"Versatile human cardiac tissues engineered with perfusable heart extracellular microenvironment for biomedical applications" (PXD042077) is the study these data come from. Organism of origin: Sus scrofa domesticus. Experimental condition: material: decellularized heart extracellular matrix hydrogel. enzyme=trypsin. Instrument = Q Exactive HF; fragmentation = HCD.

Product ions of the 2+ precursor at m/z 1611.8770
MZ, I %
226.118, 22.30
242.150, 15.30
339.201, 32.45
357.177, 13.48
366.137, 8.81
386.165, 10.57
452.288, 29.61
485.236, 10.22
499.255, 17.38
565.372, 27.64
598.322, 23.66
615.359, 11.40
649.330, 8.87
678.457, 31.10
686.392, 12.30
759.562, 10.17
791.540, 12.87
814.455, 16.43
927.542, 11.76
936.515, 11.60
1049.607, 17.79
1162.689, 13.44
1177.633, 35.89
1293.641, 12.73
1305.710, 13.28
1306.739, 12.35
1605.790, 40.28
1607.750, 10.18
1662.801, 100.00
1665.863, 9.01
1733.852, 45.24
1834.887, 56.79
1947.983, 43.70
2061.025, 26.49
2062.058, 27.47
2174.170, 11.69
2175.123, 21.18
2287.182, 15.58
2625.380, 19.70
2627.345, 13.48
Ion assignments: 1662.801 -> y16; 1834.887 -> y18; 1733.852 -> y17; 1947.983 -> y19; 1605.790 -> y15; 1177.633 -> y11; 339.201 -> int PQL; 678.457 -> int PQLLLL; 452.288 -> int PQLL; 565.372 -> int PQLLL; 598.322 -> b5; 226.118 -> int PQ; 1049.607 -> b9; 499.255 -> b4; 814.455 -> y8; 242.150 -> b2; 357.177 -> int EQV; 1162.689 -> b10; 686.392 -> y7; 927.542 -> y9; 2174.170 -> y21; 936.515 -> b8; 615.359 -> y6; 386.165 -> int QEQ; 485.236 -> int QEQV
Interpretation: IQEQVPQLLLLLTAGPSEDSYLQAANALAR - 99%
PTMs: none; Chemical formula: C143H236N38O46; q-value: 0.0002; Order not fixed by the main ion series: I1-Q2, E3-Q4, P6-L8, P16-D19, S20-Y21, A25-R30